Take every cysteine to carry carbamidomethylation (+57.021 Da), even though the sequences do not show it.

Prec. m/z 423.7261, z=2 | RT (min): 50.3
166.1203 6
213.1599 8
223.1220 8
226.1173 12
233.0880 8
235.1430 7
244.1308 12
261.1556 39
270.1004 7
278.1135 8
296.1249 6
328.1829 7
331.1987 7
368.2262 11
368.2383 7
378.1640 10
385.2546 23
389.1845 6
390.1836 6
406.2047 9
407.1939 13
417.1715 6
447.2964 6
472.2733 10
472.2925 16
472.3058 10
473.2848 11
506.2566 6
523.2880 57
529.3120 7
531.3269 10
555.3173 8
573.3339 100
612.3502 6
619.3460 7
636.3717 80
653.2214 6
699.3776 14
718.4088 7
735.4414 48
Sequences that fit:
  SWTSPIR, probability 0.95
Calculated monoisotopic mass: 845.4396 Da
Error: -2.2 ppm
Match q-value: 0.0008
Protein match: Uncharacterized protein C13G7.11 (SPAC13G7.11, Q10275)
Protein positions: 219-225
Organism: Schizosaccharomyces pombe
Residues whose order the peaks leave open: S1-W2, P5-R7
Explained peaks:
mz,ion
385.2546,y3+
472.2925,y4+
573.3339,y5+
368.2262,y3-NH3+
555.3173,y5-H2O+

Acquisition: The sample was prepared from Schizosaccharomyces pombe 927. Anti-cMyc immunoprecipitation from mitochondria (Mg2+), short SDS-PAGE migration, Coomassie staining, in-gel trypsin digestion; nanoElute C18 Aurora column 100 min gradient, timsTOF Pro PASEF DDA, m/z 100-1700. The sample: material: mitochondria; extract: anti-cMyc immunoprecipitate. Protease used: trypsin. For these measurements the instrument was timsTOF Pro.